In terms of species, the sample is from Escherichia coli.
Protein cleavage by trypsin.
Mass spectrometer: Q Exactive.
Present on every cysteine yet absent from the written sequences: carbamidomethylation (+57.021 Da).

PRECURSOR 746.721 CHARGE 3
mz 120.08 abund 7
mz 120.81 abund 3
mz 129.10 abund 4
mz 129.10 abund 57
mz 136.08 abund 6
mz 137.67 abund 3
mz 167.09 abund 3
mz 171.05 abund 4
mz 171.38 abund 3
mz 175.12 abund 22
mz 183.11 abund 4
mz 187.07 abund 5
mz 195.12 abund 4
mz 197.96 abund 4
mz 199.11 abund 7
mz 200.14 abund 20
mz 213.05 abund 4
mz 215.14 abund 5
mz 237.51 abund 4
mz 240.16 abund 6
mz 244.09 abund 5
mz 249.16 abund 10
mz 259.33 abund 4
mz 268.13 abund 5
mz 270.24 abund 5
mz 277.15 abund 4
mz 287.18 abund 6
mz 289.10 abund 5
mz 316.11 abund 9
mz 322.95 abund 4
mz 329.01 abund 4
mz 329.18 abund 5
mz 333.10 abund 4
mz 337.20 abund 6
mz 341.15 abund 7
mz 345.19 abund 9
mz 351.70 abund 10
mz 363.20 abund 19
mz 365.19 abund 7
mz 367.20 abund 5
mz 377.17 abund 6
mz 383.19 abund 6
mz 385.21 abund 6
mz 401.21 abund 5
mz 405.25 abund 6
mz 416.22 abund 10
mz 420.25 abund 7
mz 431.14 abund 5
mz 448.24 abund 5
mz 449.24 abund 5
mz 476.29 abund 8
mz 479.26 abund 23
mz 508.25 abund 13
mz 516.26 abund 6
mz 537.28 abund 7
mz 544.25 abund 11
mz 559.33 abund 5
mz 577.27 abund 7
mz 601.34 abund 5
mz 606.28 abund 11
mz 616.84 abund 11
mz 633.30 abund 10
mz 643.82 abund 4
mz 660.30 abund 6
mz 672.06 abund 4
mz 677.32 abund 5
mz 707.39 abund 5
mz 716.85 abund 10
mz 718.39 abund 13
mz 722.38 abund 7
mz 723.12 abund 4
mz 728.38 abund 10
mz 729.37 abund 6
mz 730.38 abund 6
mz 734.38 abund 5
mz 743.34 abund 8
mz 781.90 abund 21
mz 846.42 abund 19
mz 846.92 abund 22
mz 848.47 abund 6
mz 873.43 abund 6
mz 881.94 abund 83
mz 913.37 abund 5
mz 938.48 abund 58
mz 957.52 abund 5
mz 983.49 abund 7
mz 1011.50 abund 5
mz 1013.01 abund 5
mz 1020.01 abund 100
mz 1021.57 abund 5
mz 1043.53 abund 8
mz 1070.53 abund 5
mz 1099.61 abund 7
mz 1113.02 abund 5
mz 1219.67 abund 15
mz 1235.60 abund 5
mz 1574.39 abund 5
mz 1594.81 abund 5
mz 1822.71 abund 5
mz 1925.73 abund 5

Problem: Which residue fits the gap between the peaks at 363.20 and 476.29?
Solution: A gap of 113.09 fits leucine or isoleucine (L/I), residue mass 113.08.

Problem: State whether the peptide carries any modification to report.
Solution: No, nothing to report.

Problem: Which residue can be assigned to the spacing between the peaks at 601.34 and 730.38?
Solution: A residue mass of 129.04, that of glutamate (E), matches the observed gap of 129.04.

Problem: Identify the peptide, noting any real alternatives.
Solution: AKYIAETFLEDAREVNNVR
Estimated confidence: 99%
Next best: none close

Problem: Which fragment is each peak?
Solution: immonium F (120.08), immonium Y (136.08), y1 (175.12), b2-NH3 (183.11), internal DA (187.07), b2 (200.14), internal YI-CO (249.16), internal YI (277.15), internal EDA (316.11), b3-H2O (345.19), b3 (363.20), internal KYI (405.25), b4 (476.29), y8²⁺ (479.26), y5 (601.34), y6 (730.38), y13²⁺ (781.90), y14²⁺ (846.42), y14²⁺ 13C (846.92), y15-NH3²⁺ (873.43), y15²⁺ (881.94), y16²⁺ (938.48), y8 (957.52), y17-NH3²⁺ (1011.50), y17²⁺ (1020.01)

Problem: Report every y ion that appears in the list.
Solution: y1, y5, y6, y8, y13, y14, y15, y16 and y17.

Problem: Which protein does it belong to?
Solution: Purine nucleoside phosphorylase DeoD-type (deoD, P0ABP9), residues 26 to 44.

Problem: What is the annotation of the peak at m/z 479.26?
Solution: The annotation at m/z 479.26 is y8²⁺, which stands for the last 8 residues (AREVNNVR), charge 2+.